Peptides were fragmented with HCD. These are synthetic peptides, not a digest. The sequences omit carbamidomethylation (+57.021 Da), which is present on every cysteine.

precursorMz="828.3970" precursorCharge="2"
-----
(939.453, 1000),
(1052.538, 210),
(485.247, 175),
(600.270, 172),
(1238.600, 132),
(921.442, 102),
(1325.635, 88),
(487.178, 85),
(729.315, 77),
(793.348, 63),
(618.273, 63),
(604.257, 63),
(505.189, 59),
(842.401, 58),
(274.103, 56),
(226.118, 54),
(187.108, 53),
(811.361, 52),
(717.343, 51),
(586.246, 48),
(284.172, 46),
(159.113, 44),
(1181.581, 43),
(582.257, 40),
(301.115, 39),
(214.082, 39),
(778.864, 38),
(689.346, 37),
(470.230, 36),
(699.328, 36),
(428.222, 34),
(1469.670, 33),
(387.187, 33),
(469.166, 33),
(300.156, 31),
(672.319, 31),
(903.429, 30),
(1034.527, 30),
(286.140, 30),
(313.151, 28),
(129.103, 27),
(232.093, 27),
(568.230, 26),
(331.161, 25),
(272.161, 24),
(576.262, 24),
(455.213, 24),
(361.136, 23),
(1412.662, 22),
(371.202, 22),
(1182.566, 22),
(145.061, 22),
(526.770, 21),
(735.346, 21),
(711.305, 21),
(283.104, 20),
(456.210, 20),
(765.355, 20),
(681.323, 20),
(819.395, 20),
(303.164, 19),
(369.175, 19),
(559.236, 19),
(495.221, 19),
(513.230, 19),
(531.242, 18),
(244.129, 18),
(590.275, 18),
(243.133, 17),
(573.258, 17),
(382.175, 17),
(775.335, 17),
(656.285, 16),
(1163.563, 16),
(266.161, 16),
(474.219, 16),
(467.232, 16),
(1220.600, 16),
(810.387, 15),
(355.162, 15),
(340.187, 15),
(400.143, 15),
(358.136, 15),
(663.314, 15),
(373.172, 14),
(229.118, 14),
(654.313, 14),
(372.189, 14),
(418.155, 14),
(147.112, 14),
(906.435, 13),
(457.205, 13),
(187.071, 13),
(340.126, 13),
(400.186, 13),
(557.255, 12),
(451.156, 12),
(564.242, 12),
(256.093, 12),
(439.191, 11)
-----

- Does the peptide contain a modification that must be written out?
  No, none to report.

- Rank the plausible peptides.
  VSGSSGELPLEDGGSHK, probability 99%

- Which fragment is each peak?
  939.45: y9
1052.54: y10
485.25: y5
600.27: y6
1238.60: y12
921.44: y9-H2O
1325.64: y13
729.32: y7
604.26: b7
842.40: y8
274.10: int. SGE
226.12: b3-H2O
187.11: b2
717.34: b8
586.25: b7-H2O
284.17: y2
159.11: a2
1181.58: y11
582.26: y6-H2O
214.08: int. SGS-H2O
778.86: y16++
689.35: a8
470.23: y9++
699.33: b8-H2O
428.22: y4
387.19: int. SGEL
300.16: int. GEL
1034.53: y10-H2O
313.15: b4-H2O
129.10: y1-H2O
232.09: int. SGS
331.16: b4
576.26: a7
455.21: int. PLED
361.14: int. SSGE
1412.66: y14
371.20: y3
145.06: int. SG
526.77: y10++
735.35: y15++
711.31: y7-H2O
819.40: p-H2O++
303.16: a4
244.13: b3
243.13: int. EL
1163.56: y11-H2O
266.16: y2-H2O
467.23: y5-H2O
1220.60: y12-H2O
340.19: int. ELP
663.31: y13++
654.31: y13-H2O++
147.11: y1
457.21: b6-H2O
187.07: int. GE
400.19: b5-H2O
256.09: int. SGE-H2O

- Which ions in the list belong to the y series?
  y1, y2, y3, y4, y5, y6, y7, y8, y9, y10, y11, y12, y13, y14, y15 and y16.

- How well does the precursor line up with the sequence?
  The expected m/z is 828.3972, making the error -0.2 ppm.

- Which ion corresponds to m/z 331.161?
  The annotation at m/z 331.161 is b4, which stands for the first 4 residues (VSGS), charge 1+.